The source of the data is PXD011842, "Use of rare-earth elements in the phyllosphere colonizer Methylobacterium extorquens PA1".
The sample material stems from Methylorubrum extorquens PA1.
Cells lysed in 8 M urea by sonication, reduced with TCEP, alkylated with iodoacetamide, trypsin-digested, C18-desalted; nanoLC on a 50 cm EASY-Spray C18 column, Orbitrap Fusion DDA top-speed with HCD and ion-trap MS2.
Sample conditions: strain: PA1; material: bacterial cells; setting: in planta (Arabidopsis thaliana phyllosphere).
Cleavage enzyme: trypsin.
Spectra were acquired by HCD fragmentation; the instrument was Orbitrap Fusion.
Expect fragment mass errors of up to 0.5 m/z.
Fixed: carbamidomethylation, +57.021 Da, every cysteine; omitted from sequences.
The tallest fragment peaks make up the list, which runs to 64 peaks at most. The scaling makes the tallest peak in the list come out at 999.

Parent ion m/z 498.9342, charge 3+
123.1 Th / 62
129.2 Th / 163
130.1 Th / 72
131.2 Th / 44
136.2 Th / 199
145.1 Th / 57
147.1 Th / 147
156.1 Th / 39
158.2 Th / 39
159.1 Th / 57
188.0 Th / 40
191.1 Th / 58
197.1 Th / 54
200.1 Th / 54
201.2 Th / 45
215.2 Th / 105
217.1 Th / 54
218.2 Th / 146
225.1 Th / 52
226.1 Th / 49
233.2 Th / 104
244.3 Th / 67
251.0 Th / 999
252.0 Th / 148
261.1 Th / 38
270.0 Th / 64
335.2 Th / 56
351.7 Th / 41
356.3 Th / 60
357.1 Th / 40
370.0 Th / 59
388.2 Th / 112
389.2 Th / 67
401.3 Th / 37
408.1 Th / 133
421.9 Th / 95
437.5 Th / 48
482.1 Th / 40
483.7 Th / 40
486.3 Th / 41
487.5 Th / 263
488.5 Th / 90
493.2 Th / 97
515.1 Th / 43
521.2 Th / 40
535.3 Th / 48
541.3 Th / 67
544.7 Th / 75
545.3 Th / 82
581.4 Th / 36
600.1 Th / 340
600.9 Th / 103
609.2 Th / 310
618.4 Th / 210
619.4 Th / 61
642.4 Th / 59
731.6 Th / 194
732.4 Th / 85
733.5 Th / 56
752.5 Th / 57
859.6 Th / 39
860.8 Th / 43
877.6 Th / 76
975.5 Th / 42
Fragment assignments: [(147.1, "y(1) +K"), (218.2, "y(2) +A"), (388.2, "y(4) +GL"), (487.5, "y(5) +V"), (618.4, "y(6) +M"), (731.6, "y(7) +I"), (859.6, "y(8) +K"), (609.2, "y(11)++ +ELD"), (408.1, "b(3) +DYE"), (521.2, "b(4) +L"), (877.6, "b(7) +DKI"), (129.2, "y(1)-H2O"), (200.1, "y(2)-H2O"), (600.1, "y(11)-H2O++"), (545.3, "b(9)-H2O++"), (251.0, "a(2)"), (493.2, "parent-H2O+++"), (136.2, "imm Y"), (488.5, "y(5) M+1"), (619.4, "y(6) M+1"), (732.4, "y(7) M+1")]
Sequence: DYELDKIMVGLAK
Reliability: 99%
Alternative assignments: none close
Modified residues: none
Molecular formula: C67H111N15O21S
Matched intensity: 61%
Bonds covered: 10 of 12
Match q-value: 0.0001
Protein match: Protein meaA (KEC54_01200, A0AAX3WFR7)
Residues: 642-654